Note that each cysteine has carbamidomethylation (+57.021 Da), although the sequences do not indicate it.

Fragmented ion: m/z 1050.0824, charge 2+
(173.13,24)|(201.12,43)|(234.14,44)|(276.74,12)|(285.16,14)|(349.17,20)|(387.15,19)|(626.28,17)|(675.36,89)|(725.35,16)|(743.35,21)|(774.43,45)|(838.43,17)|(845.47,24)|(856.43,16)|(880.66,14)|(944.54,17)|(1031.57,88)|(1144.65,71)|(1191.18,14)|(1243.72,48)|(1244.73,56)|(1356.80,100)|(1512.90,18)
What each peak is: a2 = 173.13, b2 = 201.12, QGV internal = 285.16, EEQ internal = 387.15, b6-H2O = 626.28, y7 = 675.36, b7-H2O = 725.35, b7 = 743.35, y8 = 774.43, b8-H2O = 838.43, y9 = 845.47, b8 = 856.43, y10 = 944.54, y11 = 1031.57, y12 = 1144.65, y13 = 1243.72, y13 M+1 = 1244.73, y14 = 1356.80, y16 = 1512.90
Best candidate: TVEEQGVLVISVAVGGVVDTK 99%
Modified residues: none
Elemental formula: C92H159N23O32
Monoisotopic mass: 2098.1522 Da
Bonds covered: 10 of 20
Protein match: Hemicentin-1 (HMCN1, A0A2B4SKM3)
Location: 583-603
Taxon: Stylophora pistillata
Measured neutral mass: 2098.150 Da

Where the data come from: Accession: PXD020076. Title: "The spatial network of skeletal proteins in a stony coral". Biological source: Stylophora pistillata. The study maps spatial protein–protein interactions among the organic matrix proteins embedded in the skeleton of the stony coral Stylophora pistillata. Cleaned, powdered skeleton was chemically cross-linked with BS3, then decalcified in EDTA, giving EDTA-soluble and EDTA-insoluble protein fractions. Cross-linked peptides were identified by tandem mass spectrometry to build interaction networks. The sample: material: skeleton (cleaned skeletal powder); treatment: BS3 cross-linking; extract: EDTA-soluble skeletal organic matrix. Enzymatic digestion was performed using trypsin. Which instrument? Q Exactive HF.